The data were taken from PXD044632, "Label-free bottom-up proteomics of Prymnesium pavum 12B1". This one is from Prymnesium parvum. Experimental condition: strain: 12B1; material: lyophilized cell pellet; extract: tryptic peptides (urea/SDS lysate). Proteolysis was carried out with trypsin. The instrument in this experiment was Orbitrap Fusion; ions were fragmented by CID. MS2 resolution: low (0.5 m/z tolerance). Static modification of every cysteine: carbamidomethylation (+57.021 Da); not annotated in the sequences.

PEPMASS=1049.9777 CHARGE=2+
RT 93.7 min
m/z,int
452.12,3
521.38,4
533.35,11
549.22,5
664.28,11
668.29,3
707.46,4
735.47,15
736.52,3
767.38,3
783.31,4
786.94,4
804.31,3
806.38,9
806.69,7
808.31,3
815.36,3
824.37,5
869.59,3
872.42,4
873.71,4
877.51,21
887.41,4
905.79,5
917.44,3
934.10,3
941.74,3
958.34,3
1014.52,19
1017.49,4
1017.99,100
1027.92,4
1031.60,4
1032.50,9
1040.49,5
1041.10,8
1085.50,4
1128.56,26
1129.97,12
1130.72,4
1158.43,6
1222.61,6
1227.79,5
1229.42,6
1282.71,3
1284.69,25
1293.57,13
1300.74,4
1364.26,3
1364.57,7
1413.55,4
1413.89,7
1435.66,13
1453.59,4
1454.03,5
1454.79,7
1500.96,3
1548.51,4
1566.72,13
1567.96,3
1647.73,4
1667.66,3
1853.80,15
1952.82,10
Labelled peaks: [(533.35, "y5"), (664.28, "y6"), (735.47, "y7"), (806.38, "y8"), (877.51, "y9"), (1014.52, "y10"), (1128.56, "y11"), (1227.79, "y12"), (1284.69, "y13"), (707.46, "y14^2"), (1647.73, "y16"), (824.37, "y16^2"), (452.12, "b3"), (815.36, "b6"), (872.42, "b7"), (1085.50, "b9"), (1222.61, "b10"), (1293.57, "b11"), (1364.57, "b12"), (1435.66, "b13"), (1566.72, "b14"), (1667.66, "b15"), (1853.80, "b17"), (1952.82, "b18"), (521.38, "b4-H2O"), (668.29, "b5-H2O"), (1041.10, "p-H2O^2"), (736.52, "y7+i")]
Likeliest peptide: [Formyl]-FLYSM[Oxidation]EGVNHAAAMTGEVK - 85%
Modifications: formylation on the N-terminus and oxidation on M5 | Elemental formula: C91H139N23O30S2 | Mass error: -4.3 ppm | Bonds covered: 14 of 18 | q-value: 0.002 | Precursor neutral mass: 2097.941 Da | Residues whose order the peaks leave open: F1-Y3, S4-M5, G16-E17